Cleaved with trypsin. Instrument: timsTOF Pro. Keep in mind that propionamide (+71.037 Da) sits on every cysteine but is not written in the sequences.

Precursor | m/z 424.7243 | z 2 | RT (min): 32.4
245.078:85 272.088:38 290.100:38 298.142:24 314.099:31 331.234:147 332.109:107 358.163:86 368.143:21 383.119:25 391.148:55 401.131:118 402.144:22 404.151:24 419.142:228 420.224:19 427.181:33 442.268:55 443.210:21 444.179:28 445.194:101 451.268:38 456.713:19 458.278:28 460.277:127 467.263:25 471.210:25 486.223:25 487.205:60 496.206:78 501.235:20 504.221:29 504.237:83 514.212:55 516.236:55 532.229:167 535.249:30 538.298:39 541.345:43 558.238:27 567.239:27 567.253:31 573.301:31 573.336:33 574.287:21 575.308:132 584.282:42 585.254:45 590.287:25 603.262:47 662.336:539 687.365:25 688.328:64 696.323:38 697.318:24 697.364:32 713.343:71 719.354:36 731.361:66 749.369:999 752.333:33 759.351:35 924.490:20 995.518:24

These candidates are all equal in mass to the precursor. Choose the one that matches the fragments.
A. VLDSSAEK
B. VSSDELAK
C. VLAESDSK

VSSDELAK, labeled B. A count of matched b and y ions gives 1 for A, 5 for B and 1 for C.

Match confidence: confident, 99%
Explained peaks: 245.078 = internal DE, 272.088 = internal SSD-H2O, 290.100 = internal SSD, 314.099 = internal SDE-H2O, 331.234 = y3+, 332.109 = internal SDE, 358.163 = internal DEL, 419.142 = internal SSDE, 442.268 = y4-H2O+, 445.194 = internal SDEL, 460.277 = y4+, 575.308 = y5+, 662.336 = y6+, 731.361 = y7-H2O+, 749.369 = y7+